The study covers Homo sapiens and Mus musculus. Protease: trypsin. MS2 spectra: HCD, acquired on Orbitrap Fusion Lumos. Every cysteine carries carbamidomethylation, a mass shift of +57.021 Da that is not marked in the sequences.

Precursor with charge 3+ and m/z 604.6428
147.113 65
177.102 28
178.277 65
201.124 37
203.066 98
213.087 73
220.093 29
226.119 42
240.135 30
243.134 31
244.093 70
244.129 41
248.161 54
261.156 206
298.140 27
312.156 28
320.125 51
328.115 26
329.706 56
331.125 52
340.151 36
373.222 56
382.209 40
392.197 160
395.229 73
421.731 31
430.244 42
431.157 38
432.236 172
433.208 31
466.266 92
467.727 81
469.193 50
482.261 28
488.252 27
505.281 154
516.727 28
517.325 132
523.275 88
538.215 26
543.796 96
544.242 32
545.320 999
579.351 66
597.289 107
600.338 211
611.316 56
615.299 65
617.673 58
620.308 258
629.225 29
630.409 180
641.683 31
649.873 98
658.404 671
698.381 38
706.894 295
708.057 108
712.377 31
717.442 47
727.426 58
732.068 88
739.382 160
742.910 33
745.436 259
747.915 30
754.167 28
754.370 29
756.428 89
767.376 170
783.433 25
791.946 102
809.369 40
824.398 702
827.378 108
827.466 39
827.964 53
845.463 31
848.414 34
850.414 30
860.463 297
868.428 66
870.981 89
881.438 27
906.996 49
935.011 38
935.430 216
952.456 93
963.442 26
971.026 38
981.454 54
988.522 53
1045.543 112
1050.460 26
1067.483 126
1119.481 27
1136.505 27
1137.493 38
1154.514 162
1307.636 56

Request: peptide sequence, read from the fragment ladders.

The uncharged mass of the precursor at m/z 604.6428 (3+) is 1810.907 Da.

y ladder from the C-terminus, baseline water + proton = 19.018:
y1 147.113: +128.095 = K
y2 261.156: +114.043 = N
y3 392.197: +131.041 = M
y4 505.281: +113.084 = L/I
y5 620.308: +115.027 = D
y6 767.376: +147.068 = F
y7 824.398: +57.022 = G
y8 952.456: +128.058 = Q
y9 1067.483: +115.027 = D
y10 1154.514: +87.031 = S
What remains between the final y ion and the whole peptide (MH+)? 657.40 = a stretch of undetermined residues

b series, N-terminal end first, starting from the mass of a proton (1.007):
b? 432.236: +431.229 = a stretch of undetermined residues
b? 545.320: +113.084 = L/I
b? 658.404: +113.084 = L/I
b? 745.436: +87.032 = S
b? 860.463: +115.027 = D
b? 988.522: +128.059 = Q
b? 1045.543: +57.021 = G
b? 1307.636: +262.093 = tentatively D + F, or M + M, order unknown

Result: <gap 431.229>LLSDQGFDLMNK, incomplete where a mass is shown. Leu and Ile weigh the same, so both are written L.

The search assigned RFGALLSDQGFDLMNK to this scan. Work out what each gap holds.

431.229: RFGA, 431.228 by calculation
Calculated mass 1810.904 Da; observed 1810.907 Da.

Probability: 99%
Peak labels:
y1	147.113
int(LS)	201.124
int(SD)	203.066
int(DQ)	244.093
y2-NH3	244.129
y2	261.156
int(GFD)	320.125
b6++	329.706
int(SDQ)	331.125
b7++	373.222
y3	392.197
b8-H2O++	421.731
b4	432.236
int(GFDL)	433.208
y8-H2O++	467.727
y4-NH3	488.252
y4	505.281
a5	517.325
b10++	523.275
b5	545.320
y5	620.308
a6	630.409
b6	658.404
a7	717.442
b7-H2O	727.426
b7	745.436
y6	767.376
y7	824.398
b8	860.463
y8-NH3	935.430
y8	952.456
b9	988.522
b10	1045.543
y9-NH3	1050.460
y9	1067.483
y10-H2O	1136.505
y10-NH3	1137.493
y10	1154.514
b12	1307.636